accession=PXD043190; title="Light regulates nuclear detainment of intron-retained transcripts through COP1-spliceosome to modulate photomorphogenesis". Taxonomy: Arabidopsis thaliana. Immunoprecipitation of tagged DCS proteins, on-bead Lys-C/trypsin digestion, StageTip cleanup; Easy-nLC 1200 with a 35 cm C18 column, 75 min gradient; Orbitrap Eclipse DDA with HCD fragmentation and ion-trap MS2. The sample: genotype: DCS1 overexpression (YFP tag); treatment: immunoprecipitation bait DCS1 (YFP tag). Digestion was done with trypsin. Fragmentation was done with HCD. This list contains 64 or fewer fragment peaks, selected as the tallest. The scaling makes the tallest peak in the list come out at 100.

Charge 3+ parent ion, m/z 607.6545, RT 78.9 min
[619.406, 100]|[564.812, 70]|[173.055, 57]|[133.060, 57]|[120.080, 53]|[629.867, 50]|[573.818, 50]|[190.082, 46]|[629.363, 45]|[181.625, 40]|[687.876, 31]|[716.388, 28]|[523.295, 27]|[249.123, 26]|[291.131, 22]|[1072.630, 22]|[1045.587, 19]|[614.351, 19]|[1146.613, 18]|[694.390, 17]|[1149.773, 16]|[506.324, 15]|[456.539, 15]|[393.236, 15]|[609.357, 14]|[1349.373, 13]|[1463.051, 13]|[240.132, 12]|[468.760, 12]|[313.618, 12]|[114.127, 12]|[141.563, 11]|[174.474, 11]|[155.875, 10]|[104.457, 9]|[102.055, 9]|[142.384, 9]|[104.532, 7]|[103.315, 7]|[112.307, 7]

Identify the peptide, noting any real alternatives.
{"RVHILPVDDTVEGVTGN": "99%"}

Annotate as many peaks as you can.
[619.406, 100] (b5)|[564.812, 70] (b10-H2O++)|[173.055, 57] (y2-NH3)|[133.060, 57] (y1)|[120.080, 53] (b2-NH3++)|[629.867, 50] (none)|[573.818, 50] (b10++)|[190.082, 46] (y2)|[629.363, 45] (none)|[181.625, 40] (none)|[687.876, 31] (b12++)|[716.388, 28] (b13++)|[523.295, 27] (b9++)|[249.123, 26] (none)|[291.131, 22] (y3)|[1072.630, 22] (none)|[1045.587, 19] (b9)|[614.351, 19] (b11-H2O++)|[1146.613, 18] (b10)|[694.390, 17] (none)|[1149.773, 16] (none)|[506.324, 15] (b4)|[456.539, 15] (none)|[393.236, 15] (b3)|[609.357, 14] (none)|[1349.373, 13] (none)|[1463.051, 13] (none)|[240.132, 12] (none)|[468.760, 12] (none)|[313.618, 12] (none)|[114.127, 12] (none)|[141.563, 11] (none)|[174.474, 11] (none)|[155.875, 10] (none)|[104.457, 9] (none)|[102.055, 9] (Imm-E)|[142.384, 9] (none)|[104.532, 7] (none)|[103.315, 7] (none)|[112.307, 7] (none)

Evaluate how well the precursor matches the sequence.
We calculate m/z 607.6549, so the error is -0.6 ppm.

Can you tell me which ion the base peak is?
The ion at m/z 619.406 is b5, corresponding to the first 5 residues (RVHIL), charge 1+.

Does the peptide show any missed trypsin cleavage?
Yes, 1: after R1.